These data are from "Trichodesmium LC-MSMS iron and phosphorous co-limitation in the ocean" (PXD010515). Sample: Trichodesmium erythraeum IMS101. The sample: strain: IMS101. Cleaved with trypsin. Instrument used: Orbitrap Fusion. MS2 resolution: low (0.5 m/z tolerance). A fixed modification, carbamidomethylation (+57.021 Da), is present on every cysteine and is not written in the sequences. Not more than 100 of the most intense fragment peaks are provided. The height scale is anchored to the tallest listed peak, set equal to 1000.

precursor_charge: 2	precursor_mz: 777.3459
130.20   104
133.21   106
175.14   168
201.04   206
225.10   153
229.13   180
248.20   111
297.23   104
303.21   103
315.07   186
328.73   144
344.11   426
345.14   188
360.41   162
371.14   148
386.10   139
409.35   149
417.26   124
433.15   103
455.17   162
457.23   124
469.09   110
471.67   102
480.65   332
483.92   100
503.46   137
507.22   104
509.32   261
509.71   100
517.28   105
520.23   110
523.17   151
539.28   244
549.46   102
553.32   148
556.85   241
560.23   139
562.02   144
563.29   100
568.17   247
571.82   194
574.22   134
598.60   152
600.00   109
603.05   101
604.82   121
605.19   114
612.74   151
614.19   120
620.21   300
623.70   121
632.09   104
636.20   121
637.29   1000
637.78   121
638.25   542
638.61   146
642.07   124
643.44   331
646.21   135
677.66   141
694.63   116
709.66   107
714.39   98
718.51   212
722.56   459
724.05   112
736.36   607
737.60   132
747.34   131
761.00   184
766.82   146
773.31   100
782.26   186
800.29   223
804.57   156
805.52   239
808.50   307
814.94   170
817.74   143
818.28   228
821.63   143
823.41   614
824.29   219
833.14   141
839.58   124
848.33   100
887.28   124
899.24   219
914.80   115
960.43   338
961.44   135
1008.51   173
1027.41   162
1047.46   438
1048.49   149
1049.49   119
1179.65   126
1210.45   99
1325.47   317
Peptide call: VEDYSHSVPYSDR - near certain
Molecular formula: C67H96N18O25; Calculated mass: 1552.6794 Da; Cleavages seen: 8 of 12; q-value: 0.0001; Taxon: Trichodesmium erythraeum; Order not fixed by the main ion series: V1-E2, P9-D12
Fragment ions:
ion	m/z
y1	175.14
a2	201.04
b2	229.13
b3	344.11
y8^2+	480.65
b4	507.22
y4-NH3	523.17
y5-NH3	620.21
y5	637.29
y6	736.36
b7-H2O	800.29
b7	818.28
y7	823.41
y7 isotope	824.29
y8	960.43
y8 isotope	961.44
y9	1047.46
y9 isotope	1048.49
y10	1210.45
y11	1325.47